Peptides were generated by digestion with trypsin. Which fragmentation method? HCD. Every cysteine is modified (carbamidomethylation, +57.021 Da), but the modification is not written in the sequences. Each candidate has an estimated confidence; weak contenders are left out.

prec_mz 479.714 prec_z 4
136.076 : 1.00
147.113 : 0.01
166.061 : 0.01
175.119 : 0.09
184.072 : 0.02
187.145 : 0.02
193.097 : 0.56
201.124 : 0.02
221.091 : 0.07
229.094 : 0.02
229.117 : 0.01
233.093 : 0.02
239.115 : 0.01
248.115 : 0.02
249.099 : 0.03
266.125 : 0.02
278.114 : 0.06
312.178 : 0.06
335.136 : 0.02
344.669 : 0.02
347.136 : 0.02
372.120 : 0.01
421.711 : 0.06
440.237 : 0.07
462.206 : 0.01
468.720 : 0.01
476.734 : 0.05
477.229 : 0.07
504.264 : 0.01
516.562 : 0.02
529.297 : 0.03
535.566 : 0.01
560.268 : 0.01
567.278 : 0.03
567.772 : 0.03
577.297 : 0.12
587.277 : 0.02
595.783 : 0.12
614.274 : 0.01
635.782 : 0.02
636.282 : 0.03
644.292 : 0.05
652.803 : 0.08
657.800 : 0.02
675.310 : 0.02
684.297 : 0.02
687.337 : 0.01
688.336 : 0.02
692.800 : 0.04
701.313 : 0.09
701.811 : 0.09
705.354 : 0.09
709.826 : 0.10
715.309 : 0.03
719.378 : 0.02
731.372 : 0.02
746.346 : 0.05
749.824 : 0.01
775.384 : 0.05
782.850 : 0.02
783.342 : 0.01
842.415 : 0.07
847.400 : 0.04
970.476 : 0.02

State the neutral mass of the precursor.
From (m/z − 1.00728) × 4 we get 1914.827 Da.

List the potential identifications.
GYGGYNNGYQHQHQHR
Est. probability: 0.99

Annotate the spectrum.
Y immonium 136.076, y1 175.119, a2 193.097, b2 221.091, internal NN 229.094, internal QH 266.125, b3 278.114, y2 312.178, b4 335.136, y5-NH3++ 344.669, y6++ 421.711, y3 440.237, y7-NH3++ 477.229, b14+++ 535.566, y4-NH3 560.268, y8++ 567.278, y4 577.297, y9++ 595.783, y10-NH3++ 644.292, y10++ 652.803, y5-NH3 688.336, y11-NH3++ 701.313, y11-NH3++ isotope 701.811, y5 705.354, y11++ 709.826, y12-NH3++ 782.850, y6 842.415, y7 970.476

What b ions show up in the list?
b2, b3, b4 and b14.